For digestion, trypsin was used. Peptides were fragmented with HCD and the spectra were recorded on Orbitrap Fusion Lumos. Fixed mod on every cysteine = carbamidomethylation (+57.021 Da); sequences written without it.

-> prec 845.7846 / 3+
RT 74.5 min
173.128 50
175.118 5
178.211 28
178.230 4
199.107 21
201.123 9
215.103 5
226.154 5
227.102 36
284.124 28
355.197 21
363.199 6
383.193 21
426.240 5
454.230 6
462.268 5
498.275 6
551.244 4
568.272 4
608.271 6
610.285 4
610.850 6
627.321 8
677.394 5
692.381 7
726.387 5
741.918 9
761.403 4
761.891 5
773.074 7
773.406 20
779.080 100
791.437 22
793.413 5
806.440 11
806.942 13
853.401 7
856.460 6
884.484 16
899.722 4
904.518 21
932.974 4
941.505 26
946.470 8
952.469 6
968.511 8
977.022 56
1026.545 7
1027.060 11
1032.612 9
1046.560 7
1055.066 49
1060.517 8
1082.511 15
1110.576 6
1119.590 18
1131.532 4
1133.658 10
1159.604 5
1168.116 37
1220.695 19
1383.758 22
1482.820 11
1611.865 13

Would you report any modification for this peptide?
No, there is none to report.

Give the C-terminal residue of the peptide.
R = arginine.

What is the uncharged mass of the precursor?
(m/z − 1.00728) × 3 = 2534.332 Da.

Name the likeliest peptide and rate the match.
#1 SLPEGVANGVEVYSTKINSKVTSR - confident

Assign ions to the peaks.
{"779.080": "y22^3", "977.022": "y18^2", "173.128": "a2", "1055.066": "y20^2", "1168.116": "y22^2", "227.102": "PE internal", "284.124": "PEG internal", "941.505": "y17^2", "1383.758": "y12", "791.437": "y7", "199.107": "PE-CO internal", "383.193": "PEGV internal", "904.518": "y8", "1220.695": "y11", "1119.590": "y21^2", "884.484": "y16^2", "806.942": "y14^2 13C", "1611.865": "y14", "1482.820": "y13", "806.440": "y14^2", "1133.658": "y10", "741.918": "y13^2", "201.123": "b2", "1032.612": "y9", "968.511": "y18-NH3^2", "1046.560": "y20-NH3^2", "692.381": "y12^2", "454.230": "PEGVA internal", "363.199": "y3", "610.850": "y11^2", "1110.576": "y21-H2O^2", "462.268": "y4", "175.118": "y1", "677.394": "y6", "1159.604": "y22-NH3^2", "568.272": "PEGVAN internal"}